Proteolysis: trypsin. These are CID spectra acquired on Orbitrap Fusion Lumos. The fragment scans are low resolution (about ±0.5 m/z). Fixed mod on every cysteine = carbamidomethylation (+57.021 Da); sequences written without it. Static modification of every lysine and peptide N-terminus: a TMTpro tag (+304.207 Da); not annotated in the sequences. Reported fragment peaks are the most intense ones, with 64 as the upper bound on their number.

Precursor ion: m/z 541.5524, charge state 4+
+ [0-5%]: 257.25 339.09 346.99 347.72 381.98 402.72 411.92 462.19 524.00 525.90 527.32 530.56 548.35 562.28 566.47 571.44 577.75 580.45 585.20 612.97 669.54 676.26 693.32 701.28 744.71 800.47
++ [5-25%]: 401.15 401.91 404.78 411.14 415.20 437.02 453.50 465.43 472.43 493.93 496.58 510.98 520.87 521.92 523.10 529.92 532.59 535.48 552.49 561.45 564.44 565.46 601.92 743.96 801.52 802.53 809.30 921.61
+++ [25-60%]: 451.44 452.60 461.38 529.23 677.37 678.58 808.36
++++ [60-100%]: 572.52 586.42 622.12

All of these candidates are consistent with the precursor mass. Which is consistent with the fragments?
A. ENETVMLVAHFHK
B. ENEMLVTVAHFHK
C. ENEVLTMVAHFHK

Select B (ENEMLVTVAHFHK). Matched b and y ions: 14 for A, 19 for B and 12 for C.

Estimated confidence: 99%
Labelled peaks: y1 +K 451.44, y4^2 +HFH 437.02, y5^2 +A 472.43, y6^2 +V 521.92, y7^2 +T 572.52, y8^2 +V 622.12, y8^3 415.20, y9^2 +L 678.58, y10^2 +M 743.96, y10^3 496.58, b2 +EN 548.35, b3 +E 677.37, b4 +M 808.36, b5 +L 921.61, b6^2 +V 510.98, b7^2 +T 561.45, b7-H2O^2 552.49, b8-H2O^2 601.92, b4 13C 809.30